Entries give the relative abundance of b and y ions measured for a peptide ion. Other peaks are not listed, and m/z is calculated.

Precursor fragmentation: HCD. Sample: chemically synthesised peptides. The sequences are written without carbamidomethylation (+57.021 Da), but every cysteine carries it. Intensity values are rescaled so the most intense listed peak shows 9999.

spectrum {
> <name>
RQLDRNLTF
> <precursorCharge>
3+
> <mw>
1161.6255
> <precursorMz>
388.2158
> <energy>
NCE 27
M/Z,I(rel),ion
166.0863,9999,y1
267.1339,644,y2
285.1670,393,b2
335.1932,709,b5^2
392.2146,5541,b6^2
398.2510,152,b3
448.7567,3918,b7^2
499.2805,4987,b8^2
513.2780,559,b4
}

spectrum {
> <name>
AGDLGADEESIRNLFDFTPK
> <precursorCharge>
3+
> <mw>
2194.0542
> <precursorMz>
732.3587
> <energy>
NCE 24
M/Z,I(rel),ion
129.0659,413,b2
147.1128,62,y1
244.0928,4604,b3
244.1656,807,y2
345.2133,99,y3
357.1768,1422,b4
414.1983,764,b5
485.2354,504,b6
492.2816,581,y4
569.3062,137,y9^2
600.2624,96,b7
607.3086,84,y5
607.7860,43,b12^2
625.8482,84,y10^2
664.8075,94,b13^2
669.3643,316,y11^2
721.3495,145,b14^2
729.3050,60,b8
733.8856,322,y12^2
754.3770,240,y6
798.4069,738,y13^2
855.9203,2041,y14^2
867.4611,53,y7
891.4388,2198,y15^2
919.9496,9999,y16^2
976.4916,1133,y17^2
981.5040,137,y8
1024.9816,47,b19^2
1034.0051,458,y18^2
1062.5159,411,y19^2
}

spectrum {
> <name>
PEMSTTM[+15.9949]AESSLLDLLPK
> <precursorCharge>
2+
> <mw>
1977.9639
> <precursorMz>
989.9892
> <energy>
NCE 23
M/Z,I(rel),ion
227.1026,619,b2
244.1656,9999,y2
357.2496,2917,y3
358.1431,601,b3
445.1751,372,b4
470.3337,1913,y4
585.3607,1929,y5
698.4447,925,y6
794.3059,1322,b7
865.3430,1485,b8
876.9415,1454,y16^2
898.5608,1057,y8
985.5928,2156,y9
994.3856,1676,b9
1114.6354,1798,y10
1185.6725,2580,y11
1332.7079,392,y12
1394.6178,391,b13
1433.7556,517,y13
1735.8129,1576,b16
}

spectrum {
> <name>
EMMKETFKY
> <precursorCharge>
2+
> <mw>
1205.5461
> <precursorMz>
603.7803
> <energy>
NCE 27
M/Z,I(rel),ion
182.0812,6489,y1
261.0904,7963,b2
310.1761,9071,y2
392.1308,1284,b3
408.2185,1146,y6^2
457.2445,1838,y3
473.7388,5551,y7^2
513.2433,7050,b8^2
520.2258,883,b4
539.2590,6088,y8^2
558.2922,2983,y4
649.2684,2780,b5
687.3348,4948,y5
750.3161,3108,b6
815.4298,6259,y6
897.3845,6772,b7
946.4703,9999,y7
1025.4795,2632,b8
1077.5107,579,y8
}

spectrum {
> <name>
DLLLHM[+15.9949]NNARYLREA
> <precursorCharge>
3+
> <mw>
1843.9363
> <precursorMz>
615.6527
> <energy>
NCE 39
M/Z,I(rel),ion
229.1183,9999,b2
342.2024,2291,b3
375.1987,493,y3
488.2827,403,y4
496.7672,349,y8^2
553.7887,2441,y9^2
627.3064,1564,y10^2
651.3461,1059,y5
695.8359,1974,y11^2
752.3779,1256,y12^2
808.9199,726,y13^2
}

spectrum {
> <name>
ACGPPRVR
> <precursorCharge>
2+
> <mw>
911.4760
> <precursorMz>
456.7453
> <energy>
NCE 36
M/Z,I(rel),ion
175.1190,9999,y1
232.0750,4174,b2
274.1874,948,y2
289.0965,2269,b3
312.7007,4765,y5^2
341.2114,7319,y6^2
421.2267,8847,y7^2
527.3412,2441,y4
624.3940,1976,y5
639.3032,2385,b6
681.4155,6474,y6
}

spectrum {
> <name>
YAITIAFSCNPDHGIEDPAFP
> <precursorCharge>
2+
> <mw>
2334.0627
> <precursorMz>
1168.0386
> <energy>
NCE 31
M/Z,I(rel),ion
116.0706,3108,y1
235.1077,5966,b2
263.1390,6035,y2
334.1761,299,y3
348.1918,2140,b3
431.2289,9999,y4
449.2395,4170,b4
562.3235,755,b5
633.3607,989,b6
780.4291,233,b7
982.4629,433,y9
1001.4542,177,b18^2
1194.5426,860,y11
1308.5854,285,y12
1468.6162,206,y13
1490.6732,517,b13
1547.6947,440,b14
1555.6482,929,y14
1660.7788,651,b15
1702.7166,738,y15
1773.7537,1008,y16
1789.8214,651,b16
1886.8378,360,y17
1904.8484,2009,b17
}

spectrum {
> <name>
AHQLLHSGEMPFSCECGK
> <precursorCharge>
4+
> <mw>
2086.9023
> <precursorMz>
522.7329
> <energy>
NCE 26
M/Z,I(rel),ion
147.1128,471,y1
209.1033,864,b2
282.1523,240,b8^3
327.1227,467,y5^2
350.6981,437,b6^2
364.1649,511,y3
370.6387,966,y6^2
450.2459,249,b4
479.2311,1182,b13^3
487.2462,9071,b9^2
492.6993,671,y8^2
493.2075,1301,y4
552.7664,9999,b10^2
601.2928,1546,b11^2
653.2382,2546,y5
674.8270,1070,b12^2
740.2702,6513,y6
887.3386,763,y7
973.4850,1016,b9
984.3914,482,y8
1104.5255,551,b10
}

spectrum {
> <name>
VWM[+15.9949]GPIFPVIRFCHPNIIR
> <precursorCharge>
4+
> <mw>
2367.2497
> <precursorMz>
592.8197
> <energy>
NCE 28
M/Z,I(rel),ion
175.1190,206,y1
286.1550,2282,b2
306.6950,1384,y5^2
433.1904,619,b3
490.2119,248,b4
507.9539,847,y12^3
515.3300,208,y4
556.9767,988,y13^3
586.2986,119,b14^3
606.8246,105,y9^2
612.3828,675,y5
627.0223,2418,y15^3
646.0295,3093,y16^3
663.3666,288,y10^2
695.0413,3291,y17^3
700.3487,278,b6
712.9008,303,y11^2
730.3996,204,b12^2
761.4272,9999,y12^2
834.9614,4733,y13^2
891.5034,1104,y14^2
940.0298,1282,y15^2
968.5405,856,y16^2
}

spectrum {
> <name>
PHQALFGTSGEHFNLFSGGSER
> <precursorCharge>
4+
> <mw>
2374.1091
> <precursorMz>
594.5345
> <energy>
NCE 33
M/Z,I(rel),ion
175.1190,2915,y1
235.1190,2763,b2
363.1775,1374,b3
434.2146,2096,b4
448.2150,1982,y4
505.2365,5454,y5
547.2987,2871,b5
592.2686,9999,y6
694.3671,1833,b6
705.3335,1032,b13^2
739.3369,2337,y7
751.3886,873,b7
762.3473,4895,y14^2
762.3549,4895,b14^2
818.8970,2151,b15^2
841.3819,1488,y16^2
852.4210,1037,y8
852.4363,1037,b8
966.4639,1041,y9
}

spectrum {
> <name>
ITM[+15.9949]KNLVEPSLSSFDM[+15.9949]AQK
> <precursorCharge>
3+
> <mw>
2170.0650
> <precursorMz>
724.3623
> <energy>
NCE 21
M/Z,I(rel),ion
147.1128,772,y1
215.1390,403,b2
275.1714,256,y2
346.2085,290,y3
359.2018,124,b6^2
362.1744,79,b3
378.1733,128,y6^2
408.7360,498,b7^2
421.6893,168,y7^2
465.2053,457,y8^2
473.2573,2008,b8^2
490.2694,133,b4
493.2439,302,y4
521.7837,539,b9^2
565.2997,1338,b10^2
608.2708,800,y5
613.7897,9999,y11^2
621.8417,1020,b11^2
665.3578,984,b12^2
678.3110,1343,y12^2
708.8738,261,b13^2
717.3964,587,b6
727.8452,70,y13^2
755.3392,1340,y6
782.4080,77,b14^2
816.4648,1566,b7
839.9214,41,b15^2
842.3713,1883,y7
905.4562,142,y16^2
913.4391,104,b16^2
929.4033,3618,y8
945.5074,3908,b8
948.9577,114,b17^2
978.9739,289,y17^2
1012.9870,344,b18^2
1029.4977,144,y18^2
1042.4874,546,y9
1226.5721,1326,y11
1242.6763,142,b11
1329.7083,50,b12
1355.6147,242,y12
}

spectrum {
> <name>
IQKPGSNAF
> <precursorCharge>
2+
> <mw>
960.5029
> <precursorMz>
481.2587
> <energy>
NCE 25
M/Z,I(rel),ion
166.0863,2973,y1
237.1234,1122,y2
242.1499,6254,b2
306.1792,31,b6^2
351.1663,103,y3
363.2007,474,b7^2
370.2449,388,b3
398.7192,2822,b8^2
424.7167,1174,y8^2
438.1983,48,y4
495.2198,73,y5
524.3191,77,b5
592.2725,4497,y6
611.3511,189,b6
720.3675,9999,y7
725.3940,767,b7
796.4312,1384,b8
848.4261,2959,y8
}